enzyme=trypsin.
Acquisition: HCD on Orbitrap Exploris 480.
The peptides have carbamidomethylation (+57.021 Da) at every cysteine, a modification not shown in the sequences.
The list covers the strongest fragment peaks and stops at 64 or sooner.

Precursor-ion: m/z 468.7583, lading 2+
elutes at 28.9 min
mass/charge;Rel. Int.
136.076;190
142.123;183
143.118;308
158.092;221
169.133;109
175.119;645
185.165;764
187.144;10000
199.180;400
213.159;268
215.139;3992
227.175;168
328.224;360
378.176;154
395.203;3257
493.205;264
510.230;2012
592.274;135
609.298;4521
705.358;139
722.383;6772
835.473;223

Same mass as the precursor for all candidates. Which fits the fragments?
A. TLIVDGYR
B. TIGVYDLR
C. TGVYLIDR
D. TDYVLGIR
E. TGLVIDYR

Option A, TLIVDGYR.

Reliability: 0.90
Peak annotations: 175.119 (y1) | 395.203 (y3) | 510.230 (y4) | 609.298 (y5) | 722.383 (y6) | 835.473 (y7) | 215.139 (b2) | 328.224 (b3) | 158.092 (y1-NH3) | 378.176 (y3-NH3) | 493.205 (y4-NH3) | 592.274 (y5-NH3) | 705.358 (y6-NH3) | 187.144 (a2) | 185.165 (int IV-CO) | 199.180 (int LI-CO) | 213.159 (int IV) | 227.175 (int LI) | 136.076 (imm(Y))